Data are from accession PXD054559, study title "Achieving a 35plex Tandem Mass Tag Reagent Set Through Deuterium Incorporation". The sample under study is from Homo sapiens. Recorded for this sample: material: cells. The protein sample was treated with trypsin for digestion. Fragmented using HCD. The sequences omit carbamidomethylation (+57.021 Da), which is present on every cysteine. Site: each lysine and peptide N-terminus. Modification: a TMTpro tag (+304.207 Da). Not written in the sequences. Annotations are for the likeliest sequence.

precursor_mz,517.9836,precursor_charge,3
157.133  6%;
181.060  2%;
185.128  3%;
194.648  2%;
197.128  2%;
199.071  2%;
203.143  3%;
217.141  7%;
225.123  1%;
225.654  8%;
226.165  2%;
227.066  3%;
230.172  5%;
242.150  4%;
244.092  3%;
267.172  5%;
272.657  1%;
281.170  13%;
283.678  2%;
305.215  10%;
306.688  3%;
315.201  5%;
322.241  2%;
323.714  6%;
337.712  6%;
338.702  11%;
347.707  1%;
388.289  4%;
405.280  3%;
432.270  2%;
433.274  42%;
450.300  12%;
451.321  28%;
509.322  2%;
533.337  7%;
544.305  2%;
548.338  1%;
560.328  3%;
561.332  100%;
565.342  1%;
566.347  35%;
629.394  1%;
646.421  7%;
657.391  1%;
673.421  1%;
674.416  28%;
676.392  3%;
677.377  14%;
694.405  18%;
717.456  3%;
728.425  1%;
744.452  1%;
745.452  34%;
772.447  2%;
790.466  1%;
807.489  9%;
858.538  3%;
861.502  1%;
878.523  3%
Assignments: 451.32 = y1+, 226.17 = y1++, 566.35 = y2+, 283.68 = y2++, 694.41 = y3+, 347.71 = y3++, 807.49 = y4+, 878.52 = y5+, 433.27 = b1+, 561.33 = b2+, 674.42 = b3+, 745.45 = b4+, 858.54 = b5+, 548.34 = y2-H2O+, 676.39 = y3-H2O+, 677.38 = y3-NH3+, 338.70 = y3-H2O++, 790.47 = y4-NH3+, 861.50 = y5-NH3+, 544.31 = b2-NH3+, 657.39 = b3-NH3+, 728.43 = b4-NH3+, 405.28 = a1+, 533.34 = a2+, 646.42 = a3+, 717.46 = a4+, 157.13 = internal-IA-CO, 185.13 = internal-IA, 242.15 = internal-QI, 244.09 = internal-QD, 305.22 = tag ion
Call: QQIALQDK
Reliability: firm, 99%
Chemical formula: C56[13C]14H120N14[15N]4O20
Monoisotopic mass: 1550.9277 Da
Share of listed intensity explained: 78%
Cleavages seen: 7 of 7
Source protein: UV radiation resistance-associated gene protein (UVRAG, Q9P2Y5)
Location: 268-275
Measured neutral mass: 1550.929 Da